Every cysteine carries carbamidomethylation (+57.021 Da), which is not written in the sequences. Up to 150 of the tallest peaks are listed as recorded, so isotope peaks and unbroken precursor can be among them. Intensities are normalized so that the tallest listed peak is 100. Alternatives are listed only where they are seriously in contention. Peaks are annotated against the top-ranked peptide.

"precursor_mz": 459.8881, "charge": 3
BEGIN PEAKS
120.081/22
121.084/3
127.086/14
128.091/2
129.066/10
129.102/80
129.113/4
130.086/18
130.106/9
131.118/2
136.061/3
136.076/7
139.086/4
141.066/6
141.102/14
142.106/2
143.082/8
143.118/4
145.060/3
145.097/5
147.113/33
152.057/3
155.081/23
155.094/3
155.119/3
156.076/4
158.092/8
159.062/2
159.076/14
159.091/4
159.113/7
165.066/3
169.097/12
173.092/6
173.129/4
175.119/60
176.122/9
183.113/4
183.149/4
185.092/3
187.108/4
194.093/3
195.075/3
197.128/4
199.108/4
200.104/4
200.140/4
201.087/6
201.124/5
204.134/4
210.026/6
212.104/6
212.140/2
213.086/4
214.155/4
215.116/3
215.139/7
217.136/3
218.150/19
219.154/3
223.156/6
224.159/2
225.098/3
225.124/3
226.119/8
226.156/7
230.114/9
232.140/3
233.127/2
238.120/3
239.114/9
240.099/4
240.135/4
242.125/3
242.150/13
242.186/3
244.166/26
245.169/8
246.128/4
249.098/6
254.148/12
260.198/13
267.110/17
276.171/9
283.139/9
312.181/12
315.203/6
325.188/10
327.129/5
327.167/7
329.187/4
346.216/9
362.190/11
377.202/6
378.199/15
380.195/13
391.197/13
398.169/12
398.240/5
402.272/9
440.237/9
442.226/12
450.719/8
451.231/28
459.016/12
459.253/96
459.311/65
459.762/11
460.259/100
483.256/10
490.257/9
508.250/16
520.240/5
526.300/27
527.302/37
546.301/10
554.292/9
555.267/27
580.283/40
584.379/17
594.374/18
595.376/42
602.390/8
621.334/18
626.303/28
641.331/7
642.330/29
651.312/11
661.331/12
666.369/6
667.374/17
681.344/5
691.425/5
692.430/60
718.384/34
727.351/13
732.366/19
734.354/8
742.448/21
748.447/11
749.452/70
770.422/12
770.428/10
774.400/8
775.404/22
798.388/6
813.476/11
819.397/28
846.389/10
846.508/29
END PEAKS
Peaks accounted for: [(129.113, "immonium R"), (158.092, "y1-NH3"), (175.119, "y1"), (176.122, "y1 isotope"), (226.119, "b4++"), (239.114, "a2"), (249.098, "b2-H2O"), (267.110, "b2"), (312.181, "y2"), (362.190, "b3-H2O"), (380.195, "b3"), (440.237, "y3"), (451.231, "b4"), (555.267, "y4"), (580.283, "b5"), (626.303, "y5"), (651.312, "b6"), (727.351, "y6"), (734.354, "b7-H2O"), (798.388, "y7")]
Assignment: HELAEATAS(fo)QHR
Estimated probability: 90%
Lower-ranked matches: nothing close
PTMs: formylation on S9; Formula: C56H88N20O21; Bonds covered: 10 of 11; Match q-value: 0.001; From protein: Nuclear mitotic apparatus protein 1 (Numa1, E9Q7G0); Location: 781-792; Species: Mus musculus; Neutral mass: 1376.642 Da; Residues the ladder does not order: H1-E2

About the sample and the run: The sample under study is from Mus musculus. Sample conditions: strain: EGFP-SSC cell line; material: spermatogonial stem cell lysate; treatment: H3K9me2 peptide bait; time: 48 h differentiation co-culture; extract: biotin-streptavidin peptide pull-down, on-bead digest. Proteolysis was carried out with trypsin. Data were collected on Orbitrap Fusion Lumos. Fragment peaks have been charge-reduced to 1+ wherever their charge could be determined.